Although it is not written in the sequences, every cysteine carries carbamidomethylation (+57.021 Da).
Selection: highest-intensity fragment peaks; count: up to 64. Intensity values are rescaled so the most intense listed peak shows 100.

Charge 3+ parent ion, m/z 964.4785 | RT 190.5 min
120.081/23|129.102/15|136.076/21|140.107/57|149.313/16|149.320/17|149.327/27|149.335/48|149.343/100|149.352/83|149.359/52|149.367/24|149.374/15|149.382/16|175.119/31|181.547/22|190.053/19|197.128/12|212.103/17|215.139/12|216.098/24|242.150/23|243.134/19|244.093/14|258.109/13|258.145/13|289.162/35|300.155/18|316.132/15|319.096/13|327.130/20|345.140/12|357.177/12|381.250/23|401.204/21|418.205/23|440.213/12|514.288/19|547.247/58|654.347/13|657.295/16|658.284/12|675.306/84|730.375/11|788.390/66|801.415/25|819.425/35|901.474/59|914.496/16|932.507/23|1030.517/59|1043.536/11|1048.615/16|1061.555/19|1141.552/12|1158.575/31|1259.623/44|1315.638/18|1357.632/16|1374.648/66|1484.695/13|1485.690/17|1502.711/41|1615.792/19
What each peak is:
imm(F): 120.081
y1: 175.119
b2-H2O: 197.128
b2: 215.139
internal-SQ: 216.098
internal-QL: 242.150
internal-LE: 243.134
internal-QD: 244.093
internal-QE: 258.109
y2: 289.162
internal-K[+56.0262]D: 300.155
internal-ESQ-H2O: 327.130
internal-ESQ: 345.140
internal-LQD: 357.177
b3-H2O: 381.250
internal-TK[+56.0262]D: 401.204
y3: 418.205
b4: 514.288
y4: 547.247
y5-H2O: 657.295
y5-NH3: 658.284
y5: 675.306
b6-H2O: 730.375
y6: 788.390
b7-H2O: 801.415
b7: 819.425
y7: 901.474
b8-H2O: 914.496
b8: 932.507
y8: 1030.517
b9-H2O: 1043.536
b9: 1061.555
y9-NH3: 1141.552
y9: 1158.575
y10: 1259.623
y11-NH3: 1357.632
y11: 1374.648
y12-H2O: 1484.695
y12-NH3: 1485.690
y12: 1502.711
y13: 1615.792
Ranking:
1) LTK[+56.0262]DFSALESQLQDTQELLQEENR (prob. 90%)
PTMs: propionylation on K3 | Precursor mass error: -2.1 ppm | Intensity explained: 63% | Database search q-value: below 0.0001 | Taxon: Homo sapiens | Order taken from the database: L1-T2, K3-D4, F5-A7, S10-Q11

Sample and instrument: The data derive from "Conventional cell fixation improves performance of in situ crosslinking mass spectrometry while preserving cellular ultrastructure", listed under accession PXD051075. The study covers Escherichia coli and Homo sapiens. Recorded for this sample: strain: A549; material: cells; treatment: 4% formaldehyde fixation; dose: 1 mM labeling reagent; time: 30 min labeling; medium: Ham's F-12K with 10% FBS. Enzyme: trypsin. Spectra from Orbitrap Eclipse, fragmentation method HCD.